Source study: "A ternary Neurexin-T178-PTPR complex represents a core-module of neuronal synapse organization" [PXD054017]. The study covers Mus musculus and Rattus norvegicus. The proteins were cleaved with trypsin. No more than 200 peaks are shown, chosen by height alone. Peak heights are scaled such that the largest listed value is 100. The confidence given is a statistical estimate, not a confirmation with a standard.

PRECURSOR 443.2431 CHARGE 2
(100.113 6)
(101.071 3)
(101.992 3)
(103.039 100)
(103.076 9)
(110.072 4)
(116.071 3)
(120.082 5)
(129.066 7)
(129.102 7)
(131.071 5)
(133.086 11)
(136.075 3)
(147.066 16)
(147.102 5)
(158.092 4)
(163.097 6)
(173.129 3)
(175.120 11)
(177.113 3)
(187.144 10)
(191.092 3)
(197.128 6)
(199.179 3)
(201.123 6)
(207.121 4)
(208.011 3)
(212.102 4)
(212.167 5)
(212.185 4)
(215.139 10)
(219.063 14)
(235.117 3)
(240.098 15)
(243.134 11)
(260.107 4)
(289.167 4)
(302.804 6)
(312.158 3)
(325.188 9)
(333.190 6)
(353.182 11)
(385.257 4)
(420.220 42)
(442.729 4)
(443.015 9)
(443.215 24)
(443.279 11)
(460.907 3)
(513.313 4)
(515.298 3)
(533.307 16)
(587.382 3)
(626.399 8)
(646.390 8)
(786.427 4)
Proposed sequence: (pyro)-QQLLSTGR
ID confidence: firm
Mods: cyclisation to pyroglutamate on the N-terminus
Chemical formula: C37H64N12O13
Mass error: +0.1 ppm
Bonds covered: 5 of 7
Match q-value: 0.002
Order taken from the database: Q1-Q2, T6-G7
Annotated peaks:
101.07: imm. Q
158.09: y1-NH3
175.12: y1
212.10: a2
240.10: b2
325.19: a3
333.19: y3
353.18: b3
420.22: y4
515.30: y5-H2O
533.31: y5
646.39: y6